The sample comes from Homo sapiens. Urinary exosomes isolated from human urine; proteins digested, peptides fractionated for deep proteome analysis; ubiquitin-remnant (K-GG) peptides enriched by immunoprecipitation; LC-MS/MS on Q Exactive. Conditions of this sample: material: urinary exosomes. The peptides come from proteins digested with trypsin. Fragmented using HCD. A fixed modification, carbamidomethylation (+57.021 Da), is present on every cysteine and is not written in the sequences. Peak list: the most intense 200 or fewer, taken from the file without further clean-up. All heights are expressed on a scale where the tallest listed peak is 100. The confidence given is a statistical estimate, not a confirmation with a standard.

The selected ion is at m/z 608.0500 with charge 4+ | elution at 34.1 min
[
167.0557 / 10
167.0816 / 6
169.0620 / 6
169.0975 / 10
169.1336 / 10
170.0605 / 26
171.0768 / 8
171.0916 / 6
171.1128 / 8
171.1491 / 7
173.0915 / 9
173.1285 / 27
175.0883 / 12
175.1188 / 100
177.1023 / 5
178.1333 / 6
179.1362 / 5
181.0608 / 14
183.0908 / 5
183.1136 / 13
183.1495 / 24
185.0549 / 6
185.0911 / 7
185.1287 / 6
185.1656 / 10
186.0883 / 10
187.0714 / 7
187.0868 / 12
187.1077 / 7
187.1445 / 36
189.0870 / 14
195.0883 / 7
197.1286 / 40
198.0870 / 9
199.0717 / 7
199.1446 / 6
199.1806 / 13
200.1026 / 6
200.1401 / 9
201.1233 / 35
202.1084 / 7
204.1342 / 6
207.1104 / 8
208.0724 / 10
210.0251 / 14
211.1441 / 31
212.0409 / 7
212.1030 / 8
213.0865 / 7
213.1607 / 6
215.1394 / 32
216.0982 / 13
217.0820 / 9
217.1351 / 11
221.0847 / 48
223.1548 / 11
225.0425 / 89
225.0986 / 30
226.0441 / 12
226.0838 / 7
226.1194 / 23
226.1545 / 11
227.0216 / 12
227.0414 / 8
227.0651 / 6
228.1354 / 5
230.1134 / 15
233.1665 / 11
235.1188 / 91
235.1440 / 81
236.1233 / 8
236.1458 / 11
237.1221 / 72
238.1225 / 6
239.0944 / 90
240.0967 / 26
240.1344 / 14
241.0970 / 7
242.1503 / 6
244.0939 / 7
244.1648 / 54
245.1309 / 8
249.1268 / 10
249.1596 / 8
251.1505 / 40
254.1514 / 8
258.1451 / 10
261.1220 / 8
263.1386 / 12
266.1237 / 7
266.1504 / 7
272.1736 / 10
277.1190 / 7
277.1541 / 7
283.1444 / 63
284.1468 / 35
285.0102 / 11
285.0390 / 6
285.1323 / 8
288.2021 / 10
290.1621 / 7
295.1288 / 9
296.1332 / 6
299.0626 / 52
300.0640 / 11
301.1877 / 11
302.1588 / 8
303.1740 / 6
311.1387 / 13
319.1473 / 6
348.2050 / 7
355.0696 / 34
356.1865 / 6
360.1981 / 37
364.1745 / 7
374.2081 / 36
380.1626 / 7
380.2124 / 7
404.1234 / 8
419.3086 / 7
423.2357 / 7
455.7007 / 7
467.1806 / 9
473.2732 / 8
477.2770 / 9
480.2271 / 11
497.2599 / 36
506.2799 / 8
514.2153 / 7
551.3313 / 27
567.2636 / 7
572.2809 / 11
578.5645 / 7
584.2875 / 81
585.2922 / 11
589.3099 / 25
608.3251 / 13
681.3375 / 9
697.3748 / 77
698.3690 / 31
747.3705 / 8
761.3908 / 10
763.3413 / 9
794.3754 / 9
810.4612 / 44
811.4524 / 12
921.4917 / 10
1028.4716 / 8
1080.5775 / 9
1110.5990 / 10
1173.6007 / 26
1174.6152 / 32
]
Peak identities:
mz,ion
175.12,y1 +R
303.17,y2 +Q
360.20,y3 +G
497.26,y4 +H
584.29,y5 +S
697.37,y6 +L
810.46,y7 +L
1110.60,y10 +ATQ
263.14,b2 +VY
480.23,y4-17
567.26,y5-17
921.49,y8-17
245.13,b2-18
235.14,a2
348.21,int. PHL
404.12,int. CQD
236.15,a2 isotope
585.29,y5 isotope
Peptide: VYFPHLSACQDATQLLSHGQR with an M+1 precursor
P(correct): 0.85
Not ruled out: n/a
Modified residues: only the fixed ones | Molecular formula: C106H162N32O32S | Calculated mass: 2427.1754 Da | Protein match: Hemoglobin subunit mu (HBM, Q6B0K9) | Species: Homo sapiens | Neutral mass: 2428.171 Da (M+1 peak)